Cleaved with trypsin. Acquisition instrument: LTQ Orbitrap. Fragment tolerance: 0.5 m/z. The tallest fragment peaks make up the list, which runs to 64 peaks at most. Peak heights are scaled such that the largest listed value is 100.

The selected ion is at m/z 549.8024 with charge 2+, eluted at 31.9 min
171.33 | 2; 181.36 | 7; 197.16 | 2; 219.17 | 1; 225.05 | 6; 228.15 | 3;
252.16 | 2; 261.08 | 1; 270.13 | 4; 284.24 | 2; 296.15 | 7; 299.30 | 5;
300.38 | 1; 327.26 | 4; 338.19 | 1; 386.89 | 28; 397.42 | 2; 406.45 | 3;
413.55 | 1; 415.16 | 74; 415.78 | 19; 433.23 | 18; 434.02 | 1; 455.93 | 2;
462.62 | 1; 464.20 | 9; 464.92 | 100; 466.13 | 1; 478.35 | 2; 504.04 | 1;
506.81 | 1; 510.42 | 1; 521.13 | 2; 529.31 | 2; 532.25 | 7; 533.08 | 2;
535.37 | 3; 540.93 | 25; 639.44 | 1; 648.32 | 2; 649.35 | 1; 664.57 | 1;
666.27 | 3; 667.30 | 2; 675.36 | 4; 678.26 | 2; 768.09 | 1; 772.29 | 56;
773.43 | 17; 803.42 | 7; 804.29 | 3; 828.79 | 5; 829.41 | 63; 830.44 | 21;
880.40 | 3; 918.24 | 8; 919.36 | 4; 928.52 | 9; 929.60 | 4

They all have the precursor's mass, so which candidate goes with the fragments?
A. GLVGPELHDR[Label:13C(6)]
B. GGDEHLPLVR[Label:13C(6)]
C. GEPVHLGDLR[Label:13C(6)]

Option: A; peptide: GLVGPELHDR[Label:13C(6)]. Per candidate, the matched b and y ions number 18 for A, 3 for B and 6 for C.

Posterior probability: 0.99
Annotation:
mz,ion
296.15,y2
433.23,y3
675.36,y5
772.29,y6
386.89,y6++
829.41,y7
928.52,y8
464.92,y8++
270.13,b3
327.26,b4
666.27,b7
803.42,b8
535.37,b6-H2O
299.30,a4
415.16,y7++ or y3-H2O
540.93,p-H2O++
773.43,y6 isotope
804.29,b8 isotope
830.44,y7 isotope
929.60,y8 isotope